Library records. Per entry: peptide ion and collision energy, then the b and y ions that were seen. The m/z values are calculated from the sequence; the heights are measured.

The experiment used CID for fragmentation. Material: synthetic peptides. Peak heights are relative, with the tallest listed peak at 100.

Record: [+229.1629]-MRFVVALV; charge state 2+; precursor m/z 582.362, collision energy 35
231.170 4 y2
382.228 4 b4++
431.762 8 b5++
467.281 57 b6++
500.344 2 y5
517.312 2 b2
523.823 100 b7++
647.413 1 y6
763.449 3 b4
803.514 1 y7
862.517 7 b5
933.554 19 b6
1046.638 5 b7

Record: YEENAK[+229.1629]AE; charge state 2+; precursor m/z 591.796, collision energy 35
219.098 16 y2
293.113 36 b2
381.221 4 y5++
422.156 27 b3
445.743 41 y6++
482.750 93 b6++
510.264 100 y7++
518.269 61 b7++
536.199 23 b4
576.355 91 y3
607.236 16 b5
647.393 20 y4
761.435 40 y5
890.478 41 y6
964.494 26 b6
1035.531 3 b7

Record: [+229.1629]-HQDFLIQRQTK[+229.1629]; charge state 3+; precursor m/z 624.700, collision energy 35
248.147 2 b2++
305.661 8 b3++
367.229 11 b1
376.276 13 y1
379.195 13 b4++
381.245 4 y4++
435.737 6 b5++
445.274 3 y5++
477.323 15 y2
492.279 2 b6++
495.288 6 b2
501.816 5 y6++
556.309 1 b7++
558.359 5 y7++
605.382 23 y3
610.315 100 b3
631.893 90 y8++
634.359 5 b8++
689.406 13 y9++
698.388 4 b9++
748.912 2 b10++
753.435 38 y10++
757.383 15 b4
761.483 3 y4
870.467 13 b5
889.542 2 y5
983.551 9 b6
1002.626 2 y6
1111.610 3 b7
1115.710 1 y7
1262.778 1 y8

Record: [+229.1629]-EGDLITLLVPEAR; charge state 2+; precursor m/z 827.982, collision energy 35
246.156 12 y2
359.213 9 b1
416.234 4 b2
472.251 26 y4
531.261 98 b3
571.320 12 y5
644.345 25 b4
684.404 14 y6
757.429 27 b5
797.488 12 y7
858.477 14 b6
898.536 33 y8
971.561 24 b7
1011.620 20 y9
1084.645 47 b8
1124.704 100 y10
1183.714 58 b9
1239.731 4 y11
1296.752 19 y12
1409.809 18 b11
1480.846 4 b12

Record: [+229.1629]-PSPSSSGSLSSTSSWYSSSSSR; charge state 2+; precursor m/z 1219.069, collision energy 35
414.255 40 b2
436.215 10 y4
523.247 20 y5
598.340 35 b4
610.279 35 y6
617.770 15 y11++
661.286 5 y12++
685.372 45 b5
761.344 5 y14++
772.404 100 b6
773.342 75 y7
804.860 20 y15++
829.425 35 b7
833.371 10 y16++
876.887 10 y17++
916.457 80 b8
920.403 10 y18++
959.422 55 y8
963.919 10 y19++
1012.446 30 y20++
1029.541 100 b9
1046.454 80 y9
1055.962 20 y21++
1116.573 65 b10
1133.486 80 y10
1203.605 50 b11
1234.533 25 y11
1304.653 35 b12
1321.566 60 y12
1391.685 45 b13
1408.598 85 y13
1478.717 30 b14
1521.682 40 y14
1608.714 20 y15
1664.797 40 b15
1665.735 60 y16
1752.767 50 y17
1827.860 50 b16
1839.799 25 y18
1914.892 20 b17
1926.831 5 y19

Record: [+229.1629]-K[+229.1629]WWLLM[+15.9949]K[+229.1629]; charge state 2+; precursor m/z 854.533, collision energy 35
375.243 2 y4++
376.276 43 y1
523.311 17 y2
536.839 11 b4++
587.428 100 b1
593.381 17 b5++
636.395 23 y3
666.899 6 b6++
749.479 18 y4
773.507 54 b2
935.559 23 y5
959.587 48 b3
1072.671 67 b4
1121.638 50 y6
1185.755 72 b5
1332.790 18 b6

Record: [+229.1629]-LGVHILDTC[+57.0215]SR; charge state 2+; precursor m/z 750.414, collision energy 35
262.151 2 y2
343.254 10 b1
375.247 3 b5++
376.174 8 y6++
400.276 19 b2
422.182 2 y3
431.789 1 b6++
432.716 3 y7++
489.303 5 b7++
499.344 22 b3
501.245 2 y8++
523.229 100 y4
539.827 1 b8++
579.290 2 y10++
619.842 3 b9++
636.403 39 b4
638.256 9 y5
663.358 6 b10++
862.571 10 b6
864.424 14 y7
977.598 83 b7
1001.483 34 y8
1078.646 1 b8
1100.552 5 y9
1157.573 22 y10
1325.708 3 b10

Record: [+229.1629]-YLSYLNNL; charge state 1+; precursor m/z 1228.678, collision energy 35
393.234 17 b1
506.318 34 b2
593.350 46 b3
756.413 80 b4
836.451 3 y7
869.497 100 b5
983.540 84 b6
1097.583 100 b7

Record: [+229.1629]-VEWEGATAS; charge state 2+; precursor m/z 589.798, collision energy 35
278.135 12 y3
406.193 12 y5
458.281 62 b2
535.236 25 y6
644.361 25 b3
773.403 25 b4
830.425 25 b5
901.462 100 b6
1002.509 62 b7

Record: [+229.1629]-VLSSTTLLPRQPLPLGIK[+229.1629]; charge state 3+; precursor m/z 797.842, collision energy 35
329.239 21 b1
330.236 3 y4++
376.276 21 y1
378.763 2 y5++
442.323 14 b2
489.360 4 y2
529.355 9 b3
546.381 18 y3
547.860 2 y8++
616.387 6 b4
625.911 1 y9++
649.406 30 b10++
659.465 3 y4
674.437 38 y10++
713.435 15 b11++
717.434 6 b5
730.979 15 y11++
756.518 59 y5
761.961 3 b12++
787.521 10 y12++
818.482 33 b6
838.045 14 y13++
867.030 2 b14++
869.602 4 y6
888.569 15 y14++
923.572 12 b15++
931.566 35 b7
952.083 27 b16++
966.655 32 y7
975.601 54 y16++
1008.625 24 b17++
1032.143 100 y17++
1044.650 40 b8
1094.714 5 y8
1141.703 1 b9
1297.804 1 b10
1347.867 13 y10
1425.863 1 b11
1460.951 3 y11
1636.000 4 b13

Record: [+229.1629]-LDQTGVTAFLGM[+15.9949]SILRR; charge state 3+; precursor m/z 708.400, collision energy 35
458.281 2 b2
687.387 100 b4
833.459 3 y15++
890.972 1 y16++
975.040 3 b16++